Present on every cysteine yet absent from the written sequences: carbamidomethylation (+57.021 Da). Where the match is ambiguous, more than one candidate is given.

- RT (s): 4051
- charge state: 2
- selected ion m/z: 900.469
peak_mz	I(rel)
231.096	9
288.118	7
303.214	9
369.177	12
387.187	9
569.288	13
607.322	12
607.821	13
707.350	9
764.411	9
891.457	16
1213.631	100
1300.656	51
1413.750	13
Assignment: VGTELSPEQQEWIRK
Probability: 90%
Modifications: none
Elemental formula: C79H126N22O26
Calculated mass: 1798.9214 Da
Cleavages seen: 4 of 14
Protein's organism: Bacillus atrophaeus
Neutral mass: 1798.923 Da
Ions assigned: 303.214 y2, 1213.631 y9, 607.322 y9^2, 1300.656 y10, 1413.750 y11, 387.187 b4, 369.177 b4-H2O, 569.288 b6-H2O, 891.457 prec-H2O^2, 231.096 internal TE, 288.118 internal GTE, 607.821 y9^2 M+1

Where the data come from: This sample is of Bacillus atrophaeus ATCC 9372 origin. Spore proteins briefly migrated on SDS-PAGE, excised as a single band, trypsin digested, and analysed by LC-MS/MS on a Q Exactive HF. Sample conditions: strain: ATCC 9372; material: spores; extract: SDS-PAGE single band, trypsin digest. Proteins were subjected to digestion with trypsin. Measured on Q Exactive HF.